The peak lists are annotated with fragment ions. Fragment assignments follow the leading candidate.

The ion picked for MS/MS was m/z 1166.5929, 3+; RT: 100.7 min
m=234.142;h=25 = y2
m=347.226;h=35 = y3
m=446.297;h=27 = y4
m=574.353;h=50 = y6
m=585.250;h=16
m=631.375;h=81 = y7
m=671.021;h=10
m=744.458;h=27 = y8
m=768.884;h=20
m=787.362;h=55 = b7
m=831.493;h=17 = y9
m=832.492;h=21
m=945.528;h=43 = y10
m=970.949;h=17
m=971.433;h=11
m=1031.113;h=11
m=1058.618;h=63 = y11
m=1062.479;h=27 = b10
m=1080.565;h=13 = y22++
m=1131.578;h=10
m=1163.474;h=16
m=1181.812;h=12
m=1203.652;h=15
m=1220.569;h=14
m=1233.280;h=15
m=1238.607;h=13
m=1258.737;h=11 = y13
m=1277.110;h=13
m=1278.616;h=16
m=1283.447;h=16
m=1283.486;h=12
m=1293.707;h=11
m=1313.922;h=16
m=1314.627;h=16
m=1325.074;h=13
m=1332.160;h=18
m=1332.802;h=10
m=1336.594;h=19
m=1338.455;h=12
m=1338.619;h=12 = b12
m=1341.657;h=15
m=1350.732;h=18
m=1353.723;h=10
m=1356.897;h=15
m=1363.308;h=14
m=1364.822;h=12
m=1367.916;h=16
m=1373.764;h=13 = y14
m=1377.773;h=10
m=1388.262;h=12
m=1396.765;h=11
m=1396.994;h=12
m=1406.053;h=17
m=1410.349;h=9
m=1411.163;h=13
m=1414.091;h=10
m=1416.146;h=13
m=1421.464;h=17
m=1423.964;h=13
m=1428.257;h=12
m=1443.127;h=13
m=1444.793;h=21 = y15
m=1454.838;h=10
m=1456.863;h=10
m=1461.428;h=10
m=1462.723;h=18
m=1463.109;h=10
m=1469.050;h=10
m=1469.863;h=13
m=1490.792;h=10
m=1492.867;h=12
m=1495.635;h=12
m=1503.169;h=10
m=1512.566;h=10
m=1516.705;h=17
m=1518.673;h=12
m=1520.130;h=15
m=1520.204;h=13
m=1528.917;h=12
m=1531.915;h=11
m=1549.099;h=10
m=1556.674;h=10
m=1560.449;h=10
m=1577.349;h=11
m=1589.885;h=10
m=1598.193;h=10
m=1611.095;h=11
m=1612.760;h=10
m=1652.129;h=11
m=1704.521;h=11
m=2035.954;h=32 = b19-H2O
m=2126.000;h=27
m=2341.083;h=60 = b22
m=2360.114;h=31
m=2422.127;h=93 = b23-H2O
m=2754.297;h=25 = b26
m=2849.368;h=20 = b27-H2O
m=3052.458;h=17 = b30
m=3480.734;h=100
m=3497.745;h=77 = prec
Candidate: NM(+15.99)LPDTVSSTYITLEGDSLADTVINSIGGAVLSK
Confidence in the match: low
Other candidates: NM(+15.99)LPDTVSSTYITIEGDSLADTVINSIGGAVLSK, low
Mass alone cannot separate the I and L versions.
Neutral mass: 3496.757 Da

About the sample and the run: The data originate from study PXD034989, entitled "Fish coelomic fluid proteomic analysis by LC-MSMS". Digestion was done with trypsin. The data come from timsTOF Pro.